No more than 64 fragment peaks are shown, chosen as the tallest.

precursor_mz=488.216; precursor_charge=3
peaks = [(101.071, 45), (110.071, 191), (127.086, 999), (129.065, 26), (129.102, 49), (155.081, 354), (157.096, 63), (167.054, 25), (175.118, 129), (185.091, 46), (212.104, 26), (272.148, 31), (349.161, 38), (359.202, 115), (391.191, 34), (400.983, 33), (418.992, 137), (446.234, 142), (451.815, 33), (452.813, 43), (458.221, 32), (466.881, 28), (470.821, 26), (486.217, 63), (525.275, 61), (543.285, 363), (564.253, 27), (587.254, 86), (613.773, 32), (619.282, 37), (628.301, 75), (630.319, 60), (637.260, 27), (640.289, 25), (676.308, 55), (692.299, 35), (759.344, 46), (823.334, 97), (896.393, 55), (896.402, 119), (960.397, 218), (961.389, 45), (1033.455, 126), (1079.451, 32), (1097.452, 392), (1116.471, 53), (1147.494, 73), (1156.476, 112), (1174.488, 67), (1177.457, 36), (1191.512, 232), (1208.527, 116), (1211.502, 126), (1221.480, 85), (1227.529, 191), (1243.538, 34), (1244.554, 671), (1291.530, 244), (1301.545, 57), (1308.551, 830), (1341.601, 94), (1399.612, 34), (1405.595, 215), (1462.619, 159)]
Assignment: GPPNHHM[+15.9949]GPMSER, 0.95 or GPPNHHMGPM[+15.9949]SER, 0.05
The doubt is over which residue is modified.
Modifications: oxidation on M7
Monoisotopic mass: 1461.6242 Da
Intensity explained: 67%
Protein: pre-mRNA 3' end processing protein WDR33 (WDR33, Q9C0J8)
Residues: 961-973
Organism: Homo sapiens
Observed mass: 1461.626 Da
Order not shown by the fragments: P9-M10, S11-E12
Interpreted peaks, assuming the first: [(110.071, "immonium H"), (127.086, "a2"), (155.081, "b2"), (175.118, "y1"), (212.104, "PN internal"), (349.161, "PNH internal"), (391.191, "y3"), (466.881, "precursor-CH4SO³⁺"), (486.217, "PNHH internal"), (619.282, "y5"), (640.289, "b6"), (676.308, "y6"), (759.344, "y7-CH4SO"), (823.334, "y7"), (896.402, "y8-CH4SO"), (960.397, "y8"), (1033.455, "y9-CH4SO"), (1079.451, "y9-H2O"), (1097.452, "y9"), (1147.494, "y10-CH4SO"), (1211.502, "y10"), (1244.554, "y11-CH4SO"), (1291.530, "y11-NH3"), (1308.551, "y11"), (1341.601, "y12-CH4SO"), (1405.595, "y12"), (1462.619, "precursor")]

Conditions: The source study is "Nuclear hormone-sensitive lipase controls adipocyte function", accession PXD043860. The sample derives from Homo sapiens. Proteins were proteolysed with trypsin. The instrument used was Q Exactive. Multiply charged fragments may be listed at their singly charged m/z, since the data were charge-deconvoluted.